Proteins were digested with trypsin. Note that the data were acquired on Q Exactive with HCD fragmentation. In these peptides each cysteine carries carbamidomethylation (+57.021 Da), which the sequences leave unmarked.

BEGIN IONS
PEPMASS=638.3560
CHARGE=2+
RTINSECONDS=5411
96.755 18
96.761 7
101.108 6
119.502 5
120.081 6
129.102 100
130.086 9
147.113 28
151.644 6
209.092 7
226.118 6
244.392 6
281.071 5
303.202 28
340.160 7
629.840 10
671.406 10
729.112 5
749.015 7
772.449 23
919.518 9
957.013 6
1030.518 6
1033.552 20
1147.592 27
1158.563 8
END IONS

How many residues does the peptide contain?
A total of 12 residues.

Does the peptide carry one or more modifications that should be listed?
The answer is no.

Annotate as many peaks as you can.
y1 147.113
y3 303.202
y7 671.406
y8 772.449
y9 919.518
y10 1033.552
y11 1147.592
b10 1030.518
y1-H2O 129.102
y1-NH3 130.086
b2-NH3 226.118
b3-NH3 340.160
a1 101.108
precursor-NH3²⁺ 629.840
Imm-F 120.081

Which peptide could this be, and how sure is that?
KNNFTGPTIGVK (prob. 99%)

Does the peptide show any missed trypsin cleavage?
1; cleavage was missed after K1.

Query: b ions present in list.
b10.

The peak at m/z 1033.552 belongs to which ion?
Ion y10 is the peak at m/z 1033.552: the last 10 residues (NFTGPTIGVK), charge 1+.